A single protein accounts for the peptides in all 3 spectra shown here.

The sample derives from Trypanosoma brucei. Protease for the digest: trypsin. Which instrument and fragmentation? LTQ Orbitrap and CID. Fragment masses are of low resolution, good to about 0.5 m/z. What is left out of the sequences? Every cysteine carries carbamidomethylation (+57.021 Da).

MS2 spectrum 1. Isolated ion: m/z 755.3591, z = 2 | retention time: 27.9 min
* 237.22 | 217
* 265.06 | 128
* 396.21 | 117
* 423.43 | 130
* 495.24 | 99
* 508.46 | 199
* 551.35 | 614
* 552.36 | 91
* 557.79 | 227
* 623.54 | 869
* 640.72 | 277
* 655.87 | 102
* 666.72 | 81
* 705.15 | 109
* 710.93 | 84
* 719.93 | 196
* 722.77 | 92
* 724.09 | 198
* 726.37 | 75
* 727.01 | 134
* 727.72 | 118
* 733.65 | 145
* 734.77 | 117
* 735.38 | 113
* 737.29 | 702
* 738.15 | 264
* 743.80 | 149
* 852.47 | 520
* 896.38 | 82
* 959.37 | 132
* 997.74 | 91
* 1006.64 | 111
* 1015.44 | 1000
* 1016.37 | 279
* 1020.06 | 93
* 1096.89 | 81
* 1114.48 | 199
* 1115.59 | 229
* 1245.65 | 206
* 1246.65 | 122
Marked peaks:
- y3, 423.43
- y4, 551.35
- y6, 737.29
- y7, 852.47
- y8, 1015.44
- y8²⁺, 508.46
- y9, 1114.48
- y9²⁺, 557.79
- y10, 1245.65
- y10²⁺, 623.54
- y11²⁺, 705.15
- b2, 265.06
- b3, 396.21
- b4, 495.24
- b8, 959.37
- a2, 237.22
- y4 isotope, 552.36
- y6 isotope, 738.15
- y8 isotope, 1016.37
- y10 isotope, 1246.65
Peptide candidates:
1. TYMVYDADKFTR 0.99

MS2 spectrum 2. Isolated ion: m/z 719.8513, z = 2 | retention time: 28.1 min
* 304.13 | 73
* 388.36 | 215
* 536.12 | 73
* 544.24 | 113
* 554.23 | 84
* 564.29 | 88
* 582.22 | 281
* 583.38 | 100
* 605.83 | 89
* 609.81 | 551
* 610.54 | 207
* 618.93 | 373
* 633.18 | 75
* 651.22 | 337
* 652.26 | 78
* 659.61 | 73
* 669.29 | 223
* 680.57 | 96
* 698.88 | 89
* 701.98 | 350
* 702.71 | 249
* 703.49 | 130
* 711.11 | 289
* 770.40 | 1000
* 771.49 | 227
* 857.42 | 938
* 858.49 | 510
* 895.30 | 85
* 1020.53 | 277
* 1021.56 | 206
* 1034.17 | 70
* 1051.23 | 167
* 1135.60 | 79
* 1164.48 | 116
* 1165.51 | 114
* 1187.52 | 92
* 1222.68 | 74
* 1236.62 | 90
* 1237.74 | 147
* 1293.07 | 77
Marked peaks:
- y4, 388.36
- y6, 544.24
- y8, 770.40
- y9, 857.42
- y10, 1020.53
- y11, 1135.60
- y12, 1236.62
- y12²⁺, 618.93
- b3, 304.13
- b5, 582.22
- b6, 669.29
- b8, 895.30
- b11, 1164.48
- y12-H2O²⁺, 609.81
- b5-H2O, 564.29
- b6-H2O, 651.22
- a5, 554.23
- prec-H2O²⁺, 711.11
- b5 isotope, 583.38
- b6-H2O isotope, 652.26
- y8 isotope, 771.49
- y9 isotope, 858.49
- y10 isotope, 1021.56
Peptide candidates:
1. AMTDYSPEGVIGAK 0.99

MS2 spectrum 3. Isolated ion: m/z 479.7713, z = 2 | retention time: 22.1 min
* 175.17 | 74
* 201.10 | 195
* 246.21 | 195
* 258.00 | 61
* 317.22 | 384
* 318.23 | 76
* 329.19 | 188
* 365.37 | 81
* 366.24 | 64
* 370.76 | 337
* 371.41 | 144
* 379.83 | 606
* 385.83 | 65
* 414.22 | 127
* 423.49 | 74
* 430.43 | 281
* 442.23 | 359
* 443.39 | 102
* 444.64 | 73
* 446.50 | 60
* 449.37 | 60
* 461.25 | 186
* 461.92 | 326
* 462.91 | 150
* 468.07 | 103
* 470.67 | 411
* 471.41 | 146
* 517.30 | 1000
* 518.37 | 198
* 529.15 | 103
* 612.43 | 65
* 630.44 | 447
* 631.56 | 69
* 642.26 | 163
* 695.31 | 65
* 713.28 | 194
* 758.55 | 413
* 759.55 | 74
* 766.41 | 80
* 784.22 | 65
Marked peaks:
- y1, 175.17
- y2, 246.21
- y3, 317.22
- y4, 430.43
- y5, 517.30
- y6, 630.44
- y7, 758.55
- y7²⁺, 379.83
- b2, 201.10
- b3, 329.19
- b4, 442.23
- b5, 529.15
- b6, 642.26
- b7, 713.28
- y6-H2O, 612.43
- b7-H2O, 695.31
- b8-H2O, 766.41
- a4, 414.22
- prec-H2O²⁺, 470.67
- b4 isotope, 443.39
- y5 isotope, 518.37
- y6 isotope, 631.56
- y7 isotope, 759.55
Peptide candidates:
1. AEQISLAAR 0.99

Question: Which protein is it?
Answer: DM10 domain-containing protein (Tb11.47.0006, Q387A9).

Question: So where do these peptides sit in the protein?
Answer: TYMVYDADKFTR (177-188), AEQISLAAR (646-654), AMTDYSPEGVIGAK (676-689).

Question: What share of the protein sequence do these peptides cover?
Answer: That is 35 of 752 residues, so 5%.